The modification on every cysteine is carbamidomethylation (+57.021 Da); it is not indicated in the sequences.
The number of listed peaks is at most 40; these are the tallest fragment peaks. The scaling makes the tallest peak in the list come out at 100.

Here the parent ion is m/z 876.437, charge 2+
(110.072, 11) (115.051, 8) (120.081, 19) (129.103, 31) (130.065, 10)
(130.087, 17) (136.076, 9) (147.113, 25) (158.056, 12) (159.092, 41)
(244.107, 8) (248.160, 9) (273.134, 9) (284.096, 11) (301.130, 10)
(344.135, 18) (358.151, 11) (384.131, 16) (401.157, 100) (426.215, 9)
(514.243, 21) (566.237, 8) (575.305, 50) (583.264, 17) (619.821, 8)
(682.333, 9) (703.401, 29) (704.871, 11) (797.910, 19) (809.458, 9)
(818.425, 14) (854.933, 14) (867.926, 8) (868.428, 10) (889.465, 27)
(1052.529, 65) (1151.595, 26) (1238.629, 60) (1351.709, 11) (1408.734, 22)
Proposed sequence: [Carbamyl]-NWGLSVYADKPETTK
Reliability: 0.99
Next best: none found
Theoretical neutral mass: 1750.8526 Da | Protein match: Alpha-1-acid glycoprotein 1 (ORM1, P02763) | Organism: Homo sapiens | Measured neutral mass: 1750.859 Da | Stretches of unproven order: P11-T13
What each peak is:
129.103	y1-H2O
130.087	y1-NH3
136.076	imm. Y
147.113	y1
158.056	b1
159.092	imm. W
244.107	int WG
248.160	y2
344.135	b2
384.131	b3-NH3
401.157	b3
514.243	b4
575.305	y5
583.264	b5-H2O
619.821	y11²⁺
682.333	b6-H2O
703.401	y6
704.871	y13²⁺
797.910	y14²⁺
818.425	y7
867.926	parent-NH3²⁺
868.428	parent-NH3²⁺ iso1
889.465	y8
1052.529	y9
1151.595	y10
1238.629	y11
1351.709	y12
1408.734	y13

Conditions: Taxonomy: Homo sapiens. Development of a rapid single-run LC-MS workflow (plasma proteome profiling) to quantify hundreds of plasma proteomes, including from finger-prick blood, with 20 min gradients. Runs include reproducibility replicates, repeated sampling of individuals over days and times of day, serum from individuals over time, dilution and contamination tests, and pre-fractionated plasma for a deep reference proteome. enzyme=trypsin. Ions fragmented via HCD.